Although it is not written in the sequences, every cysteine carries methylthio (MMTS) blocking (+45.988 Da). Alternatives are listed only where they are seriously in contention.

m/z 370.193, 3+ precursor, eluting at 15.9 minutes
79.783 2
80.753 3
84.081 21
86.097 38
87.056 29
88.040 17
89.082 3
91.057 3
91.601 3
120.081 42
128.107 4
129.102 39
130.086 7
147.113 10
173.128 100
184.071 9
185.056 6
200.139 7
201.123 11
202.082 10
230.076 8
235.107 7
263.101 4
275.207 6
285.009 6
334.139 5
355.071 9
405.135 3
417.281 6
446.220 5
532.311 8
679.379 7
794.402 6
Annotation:
* 84.081 = imm. K-NH3
* 86.097 = imm. L/I
* 87.056 = imm. N
* 88.040 = imm. D
* 120.081 = imm. F
* 129.102 = y1-H2O
* 130.086 = y1-NH3
* 147.113 = y1
* 173.128 = a2
* 200.139 = internal AK
* 201.123 = b2
* 202.082 = internal ND-CO
* 230.076 = internal ND
* 235.107 = internal DF-CO
* 263.101 = internal DF
* 275.207 = y2
* 334.139 = internal FDA
* 417.281 = y4
* 446.220 = y8-NH3²⁺
* 532.311 = y5
* 679.379 = y6
* 794.402 = y7
Best hit: SLNDFDAAKK, 0.99
Modifications: none
Calculated monoisotopic mass: 1107.5560 Da
Share of listed intensity explained: 88%
Bonds covered: 7 of 9
Observed mass: 1107.557 Da

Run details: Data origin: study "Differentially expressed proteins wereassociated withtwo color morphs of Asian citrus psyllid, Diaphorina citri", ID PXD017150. Organism of origin: Diaphorina citri. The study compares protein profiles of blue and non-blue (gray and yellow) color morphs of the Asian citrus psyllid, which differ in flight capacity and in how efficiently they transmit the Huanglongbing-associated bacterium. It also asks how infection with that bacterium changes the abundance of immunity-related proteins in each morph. Enzyme: trypsin. Note that the instrument was Q Exactive.